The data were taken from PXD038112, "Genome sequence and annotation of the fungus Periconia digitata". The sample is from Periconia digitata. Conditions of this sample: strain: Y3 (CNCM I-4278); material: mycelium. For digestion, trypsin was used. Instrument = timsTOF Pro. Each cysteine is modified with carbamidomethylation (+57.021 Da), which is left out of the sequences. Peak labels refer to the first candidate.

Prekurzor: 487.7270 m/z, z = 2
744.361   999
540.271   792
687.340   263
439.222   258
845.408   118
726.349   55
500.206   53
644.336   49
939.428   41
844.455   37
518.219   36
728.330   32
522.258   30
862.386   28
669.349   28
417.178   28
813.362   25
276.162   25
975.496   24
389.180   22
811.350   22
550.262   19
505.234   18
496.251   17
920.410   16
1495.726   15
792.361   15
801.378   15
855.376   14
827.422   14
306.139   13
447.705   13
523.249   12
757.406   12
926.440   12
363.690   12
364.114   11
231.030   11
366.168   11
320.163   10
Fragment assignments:
276.16  y2+ +TR
439.22  y3+ +Y
540.27  y4+ +T
687.34  y5+ +F
744.36  y6+ +G
845.41  y7+ +T
522.26  y4-H2O+
523.25  y4-NH3+
726.35  y6-H2O+
417.18  b4-H2O+
518.22  b5-H2O+
306.14  internal TGF
Peptide call: ETGFTYTR (high)
Modified residues: none; Error: -11.3 ppm; Explained intensity: 81%; Backbone bonds with an ion: 6 of 7